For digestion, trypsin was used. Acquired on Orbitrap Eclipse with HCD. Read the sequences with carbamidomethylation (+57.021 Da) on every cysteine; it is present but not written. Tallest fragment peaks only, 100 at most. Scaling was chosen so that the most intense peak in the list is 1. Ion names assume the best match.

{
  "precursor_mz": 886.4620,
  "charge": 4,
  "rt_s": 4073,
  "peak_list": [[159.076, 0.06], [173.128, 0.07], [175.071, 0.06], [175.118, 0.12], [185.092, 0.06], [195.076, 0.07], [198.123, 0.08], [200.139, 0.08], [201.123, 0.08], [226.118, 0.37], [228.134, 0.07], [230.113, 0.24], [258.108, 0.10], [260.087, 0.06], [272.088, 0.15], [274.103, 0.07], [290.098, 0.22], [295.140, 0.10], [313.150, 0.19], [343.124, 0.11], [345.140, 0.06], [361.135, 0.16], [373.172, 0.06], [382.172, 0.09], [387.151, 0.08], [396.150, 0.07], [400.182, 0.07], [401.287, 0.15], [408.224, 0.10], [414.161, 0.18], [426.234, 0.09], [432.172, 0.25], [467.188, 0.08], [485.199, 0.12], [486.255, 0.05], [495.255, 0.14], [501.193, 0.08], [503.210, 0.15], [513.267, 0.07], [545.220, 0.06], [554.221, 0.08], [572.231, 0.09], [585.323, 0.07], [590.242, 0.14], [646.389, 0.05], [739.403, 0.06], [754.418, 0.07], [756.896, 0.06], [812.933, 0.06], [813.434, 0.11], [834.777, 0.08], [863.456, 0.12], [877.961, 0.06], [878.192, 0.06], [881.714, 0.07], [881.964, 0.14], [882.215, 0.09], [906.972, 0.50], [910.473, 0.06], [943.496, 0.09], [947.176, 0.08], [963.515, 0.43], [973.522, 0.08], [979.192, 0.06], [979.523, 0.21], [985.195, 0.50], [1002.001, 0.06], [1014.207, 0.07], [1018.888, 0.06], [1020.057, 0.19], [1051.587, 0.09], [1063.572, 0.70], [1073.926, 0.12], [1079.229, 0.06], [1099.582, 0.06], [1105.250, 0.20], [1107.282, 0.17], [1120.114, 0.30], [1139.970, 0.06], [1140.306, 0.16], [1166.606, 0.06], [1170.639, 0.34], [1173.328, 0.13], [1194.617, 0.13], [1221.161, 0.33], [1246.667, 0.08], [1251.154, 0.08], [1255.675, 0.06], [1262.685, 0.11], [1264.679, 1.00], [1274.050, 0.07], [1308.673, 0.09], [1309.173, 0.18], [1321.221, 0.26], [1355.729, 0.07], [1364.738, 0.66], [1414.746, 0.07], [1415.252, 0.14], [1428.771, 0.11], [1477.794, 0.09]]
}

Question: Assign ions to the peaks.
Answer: y23^2 (1264.679); y19^2 (1063.572); y25^2 (1364.738); y16^2 (906.972); y27^3 (985.195); y17^2 (963.515); PQ internal (226.118); y21^2 (1170.639); y22^2 (1221.161); y20^2 (1120.114); y24^2 (1321.221); b5 (432.172); AAS internal (230.113); b3 (290.098); y18^2 (1020.057); SPQ internal (313.150); b5-18 (414.161); b4 (361.135); y3 (401.287); b3-18 (272.088); b6 (503.210); b7 (590.242); p-18^4 (881.964); b6-18 (485.199); y1 (175.118); y15^2 (863.456); b4-18 (343.124); y14^2 M+1 (813.434); y26^2 (1428.771); SPQ-18 internal (295.140); DAA internal (258.108); y9 (1051.587); b7-18 (572.231); PQSI internal (426.234); p-18^4 M+1 (882.215); SI internal (201.123); PQ-28 internal (198.123); y28^3 (1014.207); SDA internal (274.103); SPQS internal (400.182); SI-28 internal (173.128); y6 (754.418); PQSIS internal (513.267); y25-18^2 (1355.729); y14^2 (812.933); SDAA internal (345.140); y23-18^2 (1255.675); AS internal (159.076); SP internal (185.092); b2 (175.071)

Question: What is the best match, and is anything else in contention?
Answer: SSDAAASPQSISTTISLLSTLCRGSPSITHDILR
Estimated confidence: almost certain, 99%

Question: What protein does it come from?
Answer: E3 ubiquitin-protein ligase Ufd4 (Ufd4, Q9VL06), residues 291 to 324.

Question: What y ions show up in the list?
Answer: y1, y3, y6, y9, y14, y15, y16, y17, y18, y19, y20, y21, y22, y23, y24, y25, y26, y27 and y28.

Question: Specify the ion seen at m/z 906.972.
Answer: Identity of m/z 906.972: y16^2 - the last 16 residues (STLCRGSPSITHDILR), charge 2+.

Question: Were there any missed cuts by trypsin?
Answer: No cut occurred after R23, so the count is 1.